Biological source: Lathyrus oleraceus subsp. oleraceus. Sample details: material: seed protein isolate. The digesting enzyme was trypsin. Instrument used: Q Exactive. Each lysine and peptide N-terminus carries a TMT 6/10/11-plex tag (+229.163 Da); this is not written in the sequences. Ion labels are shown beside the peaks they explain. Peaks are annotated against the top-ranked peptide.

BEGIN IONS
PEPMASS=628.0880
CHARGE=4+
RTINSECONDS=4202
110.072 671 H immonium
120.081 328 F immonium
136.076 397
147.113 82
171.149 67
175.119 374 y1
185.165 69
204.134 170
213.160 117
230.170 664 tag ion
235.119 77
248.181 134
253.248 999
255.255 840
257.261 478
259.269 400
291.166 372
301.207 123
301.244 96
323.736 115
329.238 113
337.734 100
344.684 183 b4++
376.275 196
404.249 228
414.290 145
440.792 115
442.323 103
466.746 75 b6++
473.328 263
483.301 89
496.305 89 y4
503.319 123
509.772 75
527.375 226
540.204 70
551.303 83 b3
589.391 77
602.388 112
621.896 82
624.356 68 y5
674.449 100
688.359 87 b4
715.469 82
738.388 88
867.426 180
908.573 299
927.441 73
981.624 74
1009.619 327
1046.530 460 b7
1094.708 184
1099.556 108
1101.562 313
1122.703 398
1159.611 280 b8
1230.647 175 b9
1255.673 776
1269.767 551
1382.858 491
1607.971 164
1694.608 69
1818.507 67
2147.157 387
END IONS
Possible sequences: {"SFSHMLNLANLAEEVQIAHR": "very strong"}
Modifications: only the fixed ones
Calculated mass: 2508.3110 Da
Precursor mass error: +4.7 ppm
Explained intensity: 24%
Bond coverage: 9 of 19
Order taken from the database: S1-S3, M5-L6, N10-V15, I17-H19